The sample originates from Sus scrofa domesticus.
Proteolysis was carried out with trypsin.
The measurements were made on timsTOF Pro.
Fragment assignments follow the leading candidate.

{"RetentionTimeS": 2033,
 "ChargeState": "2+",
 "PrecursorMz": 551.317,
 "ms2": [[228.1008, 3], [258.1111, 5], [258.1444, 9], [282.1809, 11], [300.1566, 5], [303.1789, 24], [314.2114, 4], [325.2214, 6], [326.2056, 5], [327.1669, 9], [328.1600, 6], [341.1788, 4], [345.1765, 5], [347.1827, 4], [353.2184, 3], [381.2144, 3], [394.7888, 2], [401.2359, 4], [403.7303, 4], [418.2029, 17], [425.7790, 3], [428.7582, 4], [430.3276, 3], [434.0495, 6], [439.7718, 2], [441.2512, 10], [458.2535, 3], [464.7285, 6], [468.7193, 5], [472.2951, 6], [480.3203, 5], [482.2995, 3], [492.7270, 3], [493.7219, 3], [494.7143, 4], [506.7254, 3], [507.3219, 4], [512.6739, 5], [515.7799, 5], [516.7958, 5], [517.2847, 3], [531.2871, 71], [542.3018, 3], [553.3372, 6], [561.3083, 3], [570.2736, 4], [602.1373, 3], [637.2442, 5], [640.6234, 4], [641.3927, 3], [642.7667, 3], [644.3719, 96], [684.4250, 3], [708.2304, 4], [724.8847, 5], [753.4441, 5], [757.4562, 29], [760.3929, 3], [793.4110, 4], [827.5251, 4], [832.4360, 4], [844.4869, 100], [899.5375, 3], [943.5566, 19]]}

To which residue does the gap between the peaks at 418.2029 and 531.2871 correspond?
The observed gap, 113.0842, agrees with the residue mass of leucine or isoleucine (L/I), 113.0841.

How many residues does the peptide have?
It has 10 residues.

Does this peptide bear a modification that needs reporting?
Negative.

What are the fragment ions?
{"y7+": 844.4869, "y5+": 644.3719, "y4+": 531.2871, "y6+": 757.4562, "y2+": 303.1789, "y8+": 943.5566, "y3+": 418.2029, "b3+": 258.1444, "b4-H2O+": 327.1669, "b6-H2O+": 553.3372, "b4+": 345.1765, "b7+": 684.4250}

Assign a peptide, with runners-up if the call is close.
SAVSLILDQR
Chance of being right: 0.99

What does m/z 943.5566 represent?
m/z 943.5566: y8+, the last 8 residues (VSLILDQR), charge 1+.

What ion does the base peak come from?
m/z 844.4869 is y7+: the last 7 residues (SLILDQR), charge 1+.

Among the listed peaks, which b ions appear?
b3, b4 and b7.